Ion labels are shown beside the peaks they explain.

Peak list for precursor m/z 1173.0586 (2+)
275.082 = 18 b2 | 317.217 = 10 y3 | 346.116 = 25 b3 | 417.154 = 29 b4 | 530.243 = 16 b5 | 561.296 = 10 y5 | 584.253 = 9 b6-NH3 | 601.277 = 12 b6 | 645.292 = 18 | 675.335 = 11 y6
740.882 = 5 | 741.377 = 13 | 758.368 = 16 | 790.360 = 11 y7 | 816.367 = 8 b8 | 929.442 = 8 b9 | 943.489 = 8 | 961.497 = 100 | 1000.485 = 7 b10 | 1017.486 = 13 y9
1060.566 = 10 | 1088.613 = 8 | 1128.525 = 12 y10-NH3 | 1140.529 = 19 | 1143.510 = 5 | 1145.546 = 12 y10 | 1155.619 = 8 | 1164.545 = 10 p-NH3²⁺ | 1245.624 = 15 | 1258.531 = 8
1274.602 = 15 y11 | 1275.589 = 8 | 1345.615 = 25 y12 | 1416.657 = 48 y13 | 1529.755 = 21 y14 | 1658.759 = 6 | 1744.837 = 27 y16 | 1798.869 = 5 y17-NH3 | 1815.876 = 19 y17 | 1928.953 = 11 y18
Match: NC[+57.0215]AALASQIAAEQNLDNDEGLK, probability 99%
PTMs: carbamidomethylation on C2
Molecular formula: C95H157N29O38S
Calculated mass: 2344.0965 Da
Mass error: +2.6 ppm
Matched intensity: 61%
Bonds covered: 15 of 21
Organism: Homo sapiens
Residues the ladder does not order: N1-C2, S7-Q8, N14-L15, D18-E19, G20-K22

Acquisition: Derived from Homo sapiens. The method of fragmentation was HCD.